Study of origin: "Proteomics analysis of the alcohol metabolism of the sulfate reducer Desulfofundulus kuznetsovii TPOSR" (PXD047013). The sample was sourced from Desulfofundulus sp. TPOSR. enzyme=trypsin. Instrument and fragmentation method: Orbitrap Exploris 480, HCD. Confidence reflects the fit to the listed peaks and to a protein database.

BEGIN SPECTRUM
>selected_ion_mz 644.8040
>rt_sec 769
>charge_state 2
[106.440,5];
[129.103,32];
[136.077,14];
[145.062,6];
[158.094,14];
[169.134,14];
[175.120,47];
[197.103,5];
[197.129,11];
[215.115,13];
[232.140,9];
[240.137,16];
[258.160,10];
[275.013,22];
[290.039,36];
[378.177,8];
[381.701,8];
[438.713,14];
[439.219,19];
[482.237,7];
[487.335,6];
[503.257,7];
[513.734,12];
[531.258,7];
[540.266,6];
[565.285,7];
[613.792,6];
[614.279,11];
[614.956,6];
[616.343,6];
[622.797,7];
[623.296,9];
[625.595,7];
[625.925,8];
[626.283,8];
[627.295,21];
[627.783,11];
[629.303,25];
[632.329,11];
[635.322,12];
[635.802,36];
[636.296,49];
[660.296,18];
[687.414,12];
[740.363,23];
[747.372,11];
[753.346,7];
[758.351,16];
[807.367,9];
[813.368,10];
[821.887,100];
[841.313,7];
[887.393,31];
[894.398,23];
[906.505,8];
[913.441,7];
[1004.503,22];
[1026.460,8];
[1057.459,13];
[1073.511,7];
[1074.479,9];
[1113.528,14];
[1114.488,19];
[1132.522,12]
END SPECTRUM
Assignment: SGTREEFSYGR
Estimated confidence: 99%
Other contenders: nothing close
Theoretical neutral mass: 1287.5844 Da
Precursor mass error: +7.0 ppm
Explained intensity: 40%
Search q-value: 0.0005
Protein match: Agmatinase (SAMN02745219_03049, A0A1M6L4I3)
Location: 174-184
Observed mass: 1287.593 Da
Fragment matches: imm(Y) at 136.077 | b2 at 145.062 | y1-NH3 at 158.094 | y1 at 175.120 | y2-NH3 at 215.115 | y2 at 232.140 | y3-NH3 at 378.177 | y4 at 482.237 | a5 at 503.257 | y8-NH3 2+ at 513.734 | b5 at 531.258 | y5 at 629.303 | parent-H2O 2+ at 635.802 | parent-NH3 2+ at 636.296 | b6 at 660.296 | y6 at 758.351 | b7 at 807.367 | y7 at 887.393 | b8 at 894.398 | y8-NH3 at 1026.460 | b9 at 1057.459 | b10 at 1114.488